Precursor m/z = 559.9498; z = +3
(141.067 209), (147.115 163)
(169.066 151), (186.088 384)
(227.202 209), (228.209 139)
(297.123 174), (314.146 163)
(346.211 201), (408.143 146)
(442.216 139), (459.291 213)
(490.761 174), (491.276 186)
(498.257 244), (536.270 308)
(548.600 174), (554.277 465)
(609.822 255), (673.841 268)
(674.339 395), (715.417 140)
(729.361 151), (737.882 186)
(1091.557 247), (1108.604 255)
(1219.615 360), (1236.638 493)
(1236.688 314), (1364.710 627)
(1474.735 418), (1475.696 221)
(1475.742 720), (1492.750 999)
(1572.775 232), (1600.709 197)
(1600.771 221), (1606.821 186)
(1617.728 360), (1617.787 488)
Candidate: ANQQQQHQQQLAQK
Estimated confidence: very high
PTMs: none; Elemental formula: C68H112N26O24; Calculated monoisotopic mass: 1676.8343 Da; Mass error: -4.0 ppm; Backbone bonds with an ion: 10 of 13; Neutral mass: 1676.828 Da
Peak identities: [(147.115, "y1 +K"), (346.211, "y3 +AQ"), (459.291, "y4 +L"), (715.417, "y6 +QQ"), (490.761, "y8²⁺ +HQ"), (1108.604, "y9 +Q"), (1236.638, "y10 +Q"), (1364.710, "y11 +Q"), (1492.750, "y12 +Q"), (498.257, "y12³⁺"), (1606.821, "y13 +N"), (536.270, "y13³⁺"), (186.088, "b2 +AN"), (314.146, "b3 +Q"), (442.216, "b4 +Q"), (1091.557, "y9-NH3"), (1219.615, "y10-NH3"), (674.339, "y11-NH3²⁺"), (1475.742, "y12-NH3"), (169.066, "b2-NH3"), (297.123, "b3-NH3"), (554.277, "p-NH3³⁺")]

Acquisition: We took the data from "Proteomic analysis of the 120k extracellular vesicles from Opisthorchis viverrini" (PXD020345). In terms of species, the sample is from Opisthorchis viverrini. The sample: material: 120k extracellular vesicles from adult worm excretory/secretory products; medium: RPMI 1640 with 1% glucose; extract: intravesicular cargo proteins (sonication release); fraction: gel slice 1. Digestion was done with trypsin. Spectrometer: TripleTOF 6600.